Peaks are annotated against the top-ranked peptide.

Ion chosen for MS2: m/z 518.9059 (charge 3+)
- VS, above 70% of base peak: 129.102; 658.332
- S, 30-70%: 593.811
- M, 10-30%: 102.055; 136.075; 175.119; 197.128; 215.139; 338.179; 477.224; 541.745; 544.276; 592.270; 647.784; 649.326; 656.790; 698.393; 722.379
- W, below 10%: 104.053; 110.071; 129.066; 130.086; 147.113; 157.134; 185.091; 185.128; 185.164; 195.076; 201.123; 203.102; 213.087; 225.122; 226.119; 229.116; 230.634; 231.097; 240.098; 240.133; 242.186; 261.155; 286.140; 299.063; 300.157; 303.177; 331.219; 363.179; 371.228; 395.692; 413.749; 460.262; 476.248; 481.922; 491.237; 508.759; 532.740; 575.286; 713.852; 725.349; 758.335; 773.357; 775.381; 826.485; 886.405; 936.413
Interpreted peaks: 175.119 y(1); 331.219 y(2); 338.179 y(5)^2; 395.692 y(6)^2; 477.224 y(7)^2; 541.745 y(8)^2; 592.270 y(9)^2; 656.790 y(10)^2; 658.332 y(5)-NH3; 773.357 y(6)-NH3; 936.413 y(7)-NH3; 532.740 y(8)-H2O^2; 647.784 y(10)-H2O^2; 225.122 b(2)-H2O; 102.055 a(1); 215.139 a(2); 203.102 ET-CO internal; 213.087 ET-H2O internal; 231.097 ET internal; 136.075 imm Y
Match: ELETEYDSEQRR (99%)
Modified residues: none | Monoisotopic mass: 1553.6958 Da | Error: +0.1 ppm | Intensity explained: 43% | Backbone bonds with an ion: 8 of 11 | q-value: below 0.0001 | Observed mass: 1553.696 Da | Order not fixed by the main ion series: E1-L2, S8-Q10

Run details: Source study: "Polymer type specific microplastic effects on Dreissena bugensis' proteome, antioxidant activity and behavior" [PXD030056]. The sample under study is from Dreissena rostriformis bugensis. Experimental condition: material: digestive gland. Digest: trypsin. Instrument of acquisition: Q Exactive HF-X.